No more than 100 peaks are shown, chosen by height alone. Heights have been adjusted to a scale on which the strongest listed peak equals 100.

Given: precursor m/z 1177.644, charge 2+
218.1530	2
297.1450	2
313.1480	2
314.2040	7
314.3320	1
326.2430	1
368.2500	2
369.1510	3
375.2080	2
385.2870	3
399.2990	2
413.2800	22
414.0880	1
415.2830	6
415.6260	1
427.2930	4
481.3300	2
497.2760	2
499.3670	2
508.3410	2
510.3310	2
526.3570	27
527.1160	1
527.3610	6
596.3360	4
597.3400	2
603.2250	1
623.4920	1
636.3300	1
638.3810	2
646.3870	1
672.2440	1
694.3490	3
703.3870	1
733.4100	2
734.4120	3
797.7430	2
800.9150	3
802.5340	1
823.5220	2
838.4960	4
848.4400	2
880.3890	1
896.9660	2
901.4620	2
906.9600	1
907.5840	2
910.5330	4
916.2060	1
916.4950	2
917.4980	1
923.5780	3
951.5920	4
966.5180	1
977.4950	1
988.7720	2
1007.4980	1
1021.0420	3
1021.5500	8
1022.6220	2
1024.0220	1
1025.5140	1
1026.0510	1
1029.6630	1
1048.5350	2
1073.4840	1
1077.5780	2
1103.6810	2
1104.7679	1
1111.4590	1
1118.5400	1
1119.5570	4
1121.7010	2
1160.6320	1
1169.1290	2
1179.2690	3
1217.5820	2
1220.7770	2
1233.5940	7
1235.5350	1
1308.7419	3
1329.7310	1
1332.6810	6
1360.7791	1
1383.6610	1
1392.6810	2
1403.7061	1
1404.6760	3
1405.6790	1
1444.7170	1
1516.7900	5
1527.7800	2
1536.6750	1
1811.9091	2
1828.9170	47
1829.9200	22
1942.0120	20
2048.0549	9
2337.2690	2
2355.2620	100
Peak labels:
| m/z | ion |
|---|---|
| 218.15 | y2 |
| 646.39 | y6 |
| 733.41 | y7 |
| 848.44 | y8 |
| 977.50 | y9 |
| 1048.54 | y10 |
| 1119.56 | y11 |
| 1233.59 | y12 |
| 1332.68 | y13 |
| 1403.71 | y14 |
| 1516.79 | y15 |
| 1828.92 | y18 |
| 1942.01 | y19 |
| 1021.04 | y20++ |
| 1077.58 | y21++ |
| 314.20 | b3 |
| 413.28 | b4 |
| 526.36 | b5 |
| 838.50 | b8 |
| 951.59 | b9 |
| 1022.62 | b10 |
| 1121.70 | b11 |
| 800.92 | y16-NH3++ |
| 1811.91 | y18-NH3 |
| 508.34 | b5-H2O |
| 1103.68 | b11-H2O |
| 1360.78 | b14-NH3 |
| 1169.13 | parent-NH3++ |
| 326.24 | internal-LLV |
| 497.28 | internal-PNTLA |
| 527.36 | b5 M+1 |
| 1829.92 | y18 M+1 |
Best match: SLLVIPNTLAVNAAQ[Deamidated]DSTDLVAK
Certainty: 0.98
Other possibilities: n/a
Modifications: deamidation on Q15
Formula: C103H176N26O36
Intensity explained: 48%
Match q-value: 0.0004
Source protein: T-complex protein 1 subunit alpha (TCP1, P17987)
Protein's organism: Homo sapiens

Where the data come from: Organism of origin: Homo sapiens. Sample details: material: esophageal biopsy. Proteins were subjected to digestion with trypsin. Tandem mass spectra were obtained on timsTOF Pro 2.